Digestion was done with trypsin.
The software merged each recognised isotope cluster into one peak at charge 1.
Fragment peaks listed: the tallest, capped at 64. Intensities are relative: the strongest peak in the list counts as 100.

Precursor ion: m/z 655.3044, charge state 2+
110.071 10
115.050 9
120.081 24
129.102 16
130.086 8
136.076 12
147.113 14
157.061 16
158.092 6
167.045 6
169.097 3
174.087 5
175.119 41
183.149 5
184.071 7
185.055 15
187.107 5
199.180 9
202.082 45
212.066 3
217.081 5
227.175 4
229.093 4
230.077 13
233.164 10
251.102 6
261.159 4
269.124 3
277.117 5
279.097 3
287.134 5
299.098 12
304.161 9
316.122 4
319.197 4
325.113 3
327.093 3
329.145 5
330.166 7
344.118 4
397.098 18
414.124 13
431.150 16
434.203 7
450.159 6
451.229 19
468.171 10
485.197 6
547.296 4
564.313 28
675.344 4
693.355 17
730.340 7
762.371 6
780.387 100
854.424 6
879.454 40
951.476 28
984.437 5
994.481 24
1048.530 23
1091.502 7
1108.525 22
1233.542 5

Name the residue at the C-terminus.
Residue: arginine (R).

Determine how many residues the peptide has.
Residues: 11.

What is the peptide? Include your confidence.
SNNDVSELFER
Confidence in the match: confident
Other contenders: -

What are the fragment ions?
175.119 → y1
304.161 → y2
451.229 → y3
564.313 → y4
693.355 → y5
780.387 → y6
879.454 → y7
994.481 → y8
1108.525 → y9
202.082 → b2
316.122 → b3
431.150 → b4
158.092 → y1-NH3
287.134 → y2-NH3
434.203 → y3-NH3
675.344 → y5-H2O
762.371 → y6-H2O
1091.502 → y9-NH3
184.071 → b2-H2O
185.055 → b2-NH3
299.098 → b3-NH3
414.124 → b4-NH3
174.087 → a2
169.097 → internal VS-H2O
187.107 → internal VS
217.081 → internal SE
229.093 → internal NN
230.077 → internal ND
233.164 → internal LF-CO
261.159 → internal LF
277.117 → internal FE
329.145 → internal NDV
330.166 → internal SEL
344.118 → internal NND
120.081 → imm. F